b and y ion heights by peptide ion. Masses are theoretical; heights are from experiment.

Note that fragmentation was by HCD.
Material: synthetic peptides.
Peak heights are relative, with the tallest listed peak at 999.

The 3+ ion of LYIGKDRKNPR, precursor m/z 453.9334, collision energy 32
175.119 (20)[y(1)] 272.172 (20)[y(2)] 277.155 (80)[b(2)] 335.709 (70)[y(5)^2+]
393.222 (10)[y(6)^2+] 457.270 (30)[y(7)^2+] 485.781 (470)[y(8)^2+] 514.310 (20)[y(4)]
542.323 (999)[y(9)^2+] 623.854 (539)[y(10)^2+]

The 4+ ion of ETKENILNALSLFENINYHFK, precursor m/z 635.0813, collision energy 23
147.113 (30)[y(1)] 294.181 (40)[y(2)] 358.185 (40)[b(6)^2+] 414.727 (81)[b(7)^2+]
431.240 (40)[y(3)] 468.240 (20)[y(7)^2+] 471.238 (10)[y(11)^3+] 471.748 (61)[b(8)^2+]
507.267 (131)[b(9)^2+] 508.933 (20)[y(12)^3+] 532.762 (40)[y(8)^2+] 563.809 (10)[b(10)^2+]
570.626 (30)[y(14)^3+] 594.303 (30)[y(4)] 602.278 (61)[b(5)] 606.296 (222)[y(9)^2+]
608.321 (40)[y(15)^3+] 662.838 (151)[y(10)^2+] 706.354 (777)[y(11)^2+] 708.346 (101)[y(5)]
715.362 (383)[b(6)] 762.896 (424)[y(12)^2+] 769.743 (20)[y(19)^3+] 798.414 (282)[y(13)^2+]
803.425 (20)[y(20)^3+] 821.430 (40)[y(6)] 828.446 (50)[b(7)] 855.436 (999)[y(14)^2+]
911.978 (111)[y(15)^2+] 935.473 (81)[y(7)] 1013.526 (61)[b(9)] 1064.516 (71)[y(8)]
1211.584 (71)[y(9)] 1324.668 (20)[y(10)] 1411.700 (30)[y(11)]

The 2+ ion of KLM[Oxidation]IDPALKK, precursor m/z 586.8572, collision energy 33
147.113 (246)[y(1)] 242.186 (215)[b(2)] 275.208 (354)[y(2)] 357.696 (31)[b(6)^2+]
388.292 (108)[y(3)] 389.222 (61)[b(3)] 459.329 (31)[y(4)] 466.268 (46)[y(8)^2+]
502.306 (61)[b(4)] 522.810 (108)[y(9)^2+] 556.382 (999)[y(5)] 617.333 (676)[b(5)]
671.409 (92)[y(6)] 714.385 (31)[b(6)] 784.493 (138)[y(7)] 785.423 (307)[b(7)]
898.507 (400)[b(8)] 931.528 (215)[y(8)] 1026.602 (61)[b(9)] 1044.612 (169)[y(9)]

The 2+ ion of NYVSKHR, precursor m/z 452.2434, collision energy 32
175.119 (250)[y(1)] 264.156 (50)[y(4)^2+] 278.114 (320)[b(2)] 312.178 (160)[y(2)]
313.690 (160)[y(5)^2+] 377.182 (120)[b(3)] 395.222 (190)[y(6)^2+] 440.273 (120)[y(3)]
527.305 (929)[y(4)] 626.373 (999)[y(5)] 789.437 (70)[y(6)]

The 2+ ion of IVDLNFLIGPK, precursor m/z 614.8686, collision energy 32
213.160 (280)[b(2)] 244.166 (60)[y(2)] 301.187 (330)[y(3)] 328.187 (240)[b(3)]
414.271 (170)[y(4)] 527.355 (80)[y(5)] 674.424 (120)[y(6)] 702.382 (10)[b(6)]
788.466 (240)[y(7)] 901.551 (180)[y(8)] 1016.578 (999)[y(9)] 1115.646 (190)[y(10)]

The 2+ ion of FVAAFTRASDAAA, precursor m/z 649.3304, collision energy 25
161.092 (230)[y(2)] 232.129 (40)[y(3)] 247.144 (899)[b(2)] 318.181 (450)[b(3)]
347.156 (20)[y(4)] 389.218 (170)[b(4)] 434.188 (10)[y(5)] 476.256 (20)[b(9)^2+]
505.225 (10)[y(6)] 526.262 (30)[y(11)^2+] 533.769 (300)[b(10)^2+] 536.287 (50)[b(5)]
569.288 (370)[b(11)^2+] 575.796 (10)[y(12)^2+] 604.807 (90)[b(12)^2+] 637.334 (10)[b(6)]
661.326 (70)[y(7)] 762.374 (240)[y(8)] 793.436 (60)[b(7)] 864.473 (50)[b(8)]
909.442 (370)[y(9)] 951.505 (70)[b(9)] 980.480 (300)[y(10)] 1051.517 (999)[y(11)]
1066.532 (120)[b(10)] 1137.569 (220)[b(11)] 1150.585 (30)[y(12)] 1208.606 (20)[b(12)]